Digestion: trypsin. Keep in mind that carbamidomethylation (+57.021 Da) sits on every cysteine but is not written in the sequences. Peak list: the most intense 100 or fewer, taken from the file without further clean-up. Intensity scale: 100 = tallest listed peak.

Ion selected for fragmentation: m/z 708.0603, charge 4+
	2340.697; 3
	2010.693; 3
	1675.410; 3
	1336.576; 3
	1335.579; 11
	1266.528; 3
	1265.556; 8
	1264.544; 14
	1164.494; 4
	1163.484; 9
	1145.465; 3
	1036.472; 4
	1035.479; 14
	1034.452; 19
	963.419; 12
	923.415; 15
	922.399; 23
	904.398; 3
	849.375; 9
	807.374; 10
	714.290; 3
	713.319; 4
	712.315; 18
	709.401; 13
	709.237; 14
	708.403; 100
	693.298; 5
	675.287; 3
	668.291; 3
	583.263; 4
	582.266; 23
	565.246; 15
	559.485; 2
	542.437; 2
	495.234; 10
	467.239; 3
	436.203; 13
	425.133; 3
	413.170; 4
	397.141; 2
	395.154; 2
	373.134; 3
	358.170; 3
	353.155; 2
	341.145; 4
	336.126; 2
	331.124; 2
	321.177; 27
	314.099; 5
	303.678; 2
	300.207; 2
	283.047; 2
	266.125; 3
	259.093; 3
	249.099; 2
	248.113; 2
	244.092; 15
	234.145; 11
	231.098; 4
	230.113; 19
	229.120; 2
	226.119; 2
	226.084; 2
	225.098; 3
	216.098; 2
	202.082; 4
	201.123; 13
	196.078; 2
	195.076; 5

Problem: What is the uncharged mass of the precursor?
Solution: 2828.212 Da; that is (m/z − 1.00728) times 4.

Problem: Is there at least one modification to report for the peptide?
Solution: No.

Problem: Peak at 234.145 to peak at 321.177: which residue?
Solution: Measured gap 87.032 versus residue mass 87.032: a match to serine (S).

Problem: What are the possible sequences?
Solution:
* TQQHSPQDLSNEEATEANHFEDSSK	99%

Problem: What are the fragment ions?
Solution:
int(LS): 201.123
int(SN): 202.082
int(QD-CO): 216.098
int(HS): 225.098
int(PQ): 226.119
int(DL): 229.120
b2: 230.113
int(TE): 231.098
y2: 234.145
int(QD): 244.092
int(EE): 259.093
int(QH): 266.125
y3: 321.177
int(SNE): 331.124
b3-NH3: 341.145
int(QHS): 353.155
b3: 358.170
int(NEE): 373.134
y4: 436.203
a4: 467.239
b4: 495.234
y5: 565.246
b5: 582.266
y12++: 668.291
y6: 712.315
y6 13C: 713.319
b7: 807.374
y7: 849.375
b8-H2O: 904.398
b8: 922.399
y8: 963.419
y9: 1034.452
b9: 1035.479
y10: 1163.484
y10 13C: 1164.494
y11: 1264.544
y11 13C: 1265.556
y12: 1335.579
y12 13C: 1336.576

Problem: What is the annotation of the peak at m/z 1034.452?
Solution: m/z 1034.452: y9, the last 9 residues (ANHFEDSSK), charge 1+.

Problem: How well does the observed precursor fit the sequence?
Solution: Against the calculated m/z of 708.0603, the error is 0.0 ppm.

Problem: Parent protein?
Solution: Cag pathogenicity island protein (HP0527, Q75XH1, Helicobacter pylori), residues 143 to 167 (not unique: other genes encoding it, 2).

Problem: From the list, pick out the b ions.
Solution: b2, b3, b4, b5, b7, b8 and b9.